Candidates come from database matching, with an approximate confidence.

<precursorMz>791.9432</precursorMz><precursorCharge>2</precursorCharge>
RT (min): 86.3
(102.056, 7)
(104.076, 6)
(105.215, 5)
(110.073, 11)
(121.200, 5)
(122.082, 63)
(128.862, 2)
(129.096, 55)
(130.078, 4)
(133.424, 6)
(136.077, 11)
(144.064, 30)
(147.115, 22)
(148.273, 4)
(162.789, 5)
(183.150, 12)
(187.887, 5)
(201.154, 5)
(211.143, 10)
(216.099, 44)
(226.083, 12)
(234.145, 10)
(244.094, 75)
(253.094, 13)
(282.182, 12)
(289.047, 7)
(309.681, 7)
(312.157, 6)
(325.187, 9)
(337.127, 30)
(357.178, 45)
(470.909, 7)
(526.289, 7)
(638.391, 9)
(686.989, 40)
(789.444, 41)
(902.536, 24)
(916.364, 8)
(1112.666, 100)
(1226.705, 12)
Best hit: NELNPIISQVQISK
Est. probability: 0.99
Could also be: none in contention
Mods: none | Formula: C69H119N19O23 | Calculated monoisotopic mass: 1581.8726 Da | Precursor error: -0.5 ppm | Bonds covered: 7 of 13 | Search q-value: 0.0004 | Order not fixed by the main ion series: N1-E2, P5-I6, S8-I12
Peak labels: 1112.67 [y10] | 244.09 [b2] | 357.18 [b3] | 216.10 [a2] | 789.44 [y7] | 902.54 [y8] | 147.12 [y1] | 1226.71 [y11] | 183.15 [PI-CO internal] | 226.08 [b2-H2O] | 234.15 [y2] | 211.14 [PI internal] | 325.19 [LNP internal] | 638.39 [PIISQV internal] | 102.06 [E immonium]

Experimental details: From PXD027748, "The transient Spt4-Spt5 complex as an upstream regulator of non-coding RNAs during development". The biological source of the sample is Paramecium tetraurelia. The sample: material: whole-cell extract; time: beginning of sexual cycle (meiosis); medium: WGP medium, then starved; extract: anti-FLAG immunoprecipitate. The proteins were cleaved with trypsin. MS instrument: Q Exactive.